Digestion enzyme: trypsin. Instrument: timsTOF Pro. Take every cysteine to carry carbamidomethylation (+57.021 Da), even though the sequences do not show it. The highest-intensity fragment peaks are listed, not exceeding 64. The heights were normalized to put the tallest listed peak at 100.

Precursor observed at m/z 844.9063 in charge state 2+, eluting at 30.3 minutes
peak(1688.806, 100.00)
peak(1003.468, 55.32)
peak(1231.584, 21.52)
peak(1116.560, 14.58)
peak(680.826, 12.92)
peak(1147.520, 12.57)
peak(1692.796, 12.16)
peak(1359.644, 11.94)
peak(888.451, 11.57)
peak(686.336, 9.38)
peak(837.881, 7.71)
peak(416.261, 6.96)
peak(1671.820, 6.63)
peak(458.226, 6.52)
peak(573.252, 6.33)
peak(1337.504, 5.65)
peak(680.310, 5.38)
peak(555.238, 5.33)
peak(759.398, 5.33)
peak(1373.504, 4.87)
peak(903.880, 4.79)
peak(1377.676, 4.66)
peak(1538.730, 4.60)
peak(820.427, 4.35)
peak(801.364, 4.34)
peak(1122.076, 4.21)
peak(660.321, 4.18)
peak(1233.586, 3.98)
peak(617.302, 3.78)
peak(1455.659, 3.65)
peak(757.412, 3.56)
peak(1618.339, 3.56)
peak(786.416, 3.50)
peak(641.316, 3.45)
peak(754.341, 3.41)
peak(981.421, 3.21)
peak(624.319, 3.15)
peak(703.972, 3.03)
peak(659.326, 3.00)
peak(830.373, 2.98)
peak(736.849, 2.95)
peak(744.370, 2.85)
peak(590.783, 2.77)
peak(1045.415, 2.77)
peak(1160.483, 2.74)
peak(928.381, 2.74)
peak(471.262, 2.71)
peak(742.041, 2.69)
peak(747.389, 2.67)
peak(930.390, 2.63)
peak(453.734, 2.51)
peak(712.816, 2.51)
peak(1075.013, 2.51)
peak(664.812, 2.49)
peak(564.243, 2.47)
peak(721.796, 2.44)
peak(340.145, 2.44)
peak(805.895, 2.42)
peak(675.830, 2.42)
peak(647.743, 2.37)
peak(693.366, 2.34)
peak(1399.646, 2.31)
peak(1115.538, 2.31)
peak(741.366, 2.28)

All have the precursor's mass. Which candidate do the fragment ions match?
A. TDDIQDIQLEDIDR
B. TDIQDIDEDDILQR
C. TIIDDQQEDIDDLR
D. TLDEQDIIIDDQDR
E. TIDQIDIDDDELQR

(B)
b and y ions matched to peaks: 5 for A, 13 for B, 2 for C, 3 for D and 8 for E.

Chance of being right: 99%
Fragment ions: 1688.806 precursor+ | 1003.468 y8+ | 1231.584 y10+ | 1116.560 y9+ | 1359.644 y11+ | 888.451 y7+ | 686.336 b6+ | 416.261 y3+ | 458.226 b4+ | 573.252 b5+ | 555.238 b5-H2O+ | 759.398 y6+ | 801.364 b7+ | 1045.415 b9+ | 930.390 b8+